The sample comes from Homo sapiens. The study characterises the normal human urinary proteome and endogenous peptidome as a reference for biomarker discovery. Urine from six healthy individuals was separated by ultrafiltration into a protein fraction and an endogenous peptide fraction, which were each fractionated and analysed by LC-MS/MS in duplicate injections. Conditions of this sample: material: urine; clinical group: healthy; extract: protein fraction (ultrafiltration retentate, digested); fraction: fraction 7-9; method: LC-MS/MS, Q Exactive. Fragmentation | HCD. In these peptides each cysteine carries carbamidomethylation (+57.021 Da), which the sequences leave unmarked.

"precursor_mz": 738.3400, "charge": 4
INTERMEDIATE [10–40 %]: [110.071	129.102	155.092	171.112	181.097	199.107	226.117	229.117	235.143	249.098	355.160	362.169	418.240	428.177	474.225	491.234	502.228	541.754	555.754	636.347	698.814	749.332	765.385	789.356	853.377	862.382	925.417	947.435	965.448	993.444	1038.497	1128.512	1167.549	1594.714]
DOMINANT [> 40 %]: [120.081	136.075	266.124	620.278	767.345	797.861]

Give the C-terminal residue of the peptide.
Residue: aspartate (D).

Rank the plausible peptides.
HQPQEFPTYVEPTNDEICEAFRKD (confidence 99%)

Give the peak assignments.
Imm-H = 110.07 | Imm-F = 120.08 | Imm-Y = 136.08 | internal PT-28 = 171.11 | internal PT-18 = 181.10 | internal PT = 199.11 | internal QP = 226.12 | internal VE = 229.12 | b(2)-17 = 249.10 | b(2) = 266.12 | internal PQE = 355.16 | internal PTY = 362.17 | y(3) = 418.24 | internal PTND = 428.18 | b(8)-18^2 = 474.23 | b(4) = 491.23 | internal PQEF = 502.23 | b(9)-18^2 = 555.75 | b(5) = 620.28 | y(5) = 636.35 | y(11)^2 = 698.81 | y(12)^2 = 749.33 | y(6) = 765.39 | b(6) = 767.35 | y(13)-17^2 = 789.36 | y(13)^2 = 797.86 | y(14)-18^2 = 853.38 | y(14)^2 = 862.38 | y(7) = 925.42 | b(8)-18 = 947.44 | b(8) = 965.45 | y(16)^2 = 993.44 | y(8) = 1038.50 | b(9) = 1128.51 | y(9) = 1167.55 | y(13) = 1594.71

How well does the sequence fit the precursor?
The m/z should be 738.3383 in theory, so the error is +2.4 ppm.

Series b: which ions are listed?
b2, b4, b5, b6, b8 and b9.

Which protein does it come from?
Vitamin D-binding protein (GC, P02774), residues 128 to 151.

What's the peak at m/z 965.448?
The peak at m/z 965.448 comes from b(8), that is, the first 8 residues (HQPQEFPT), charge 1+.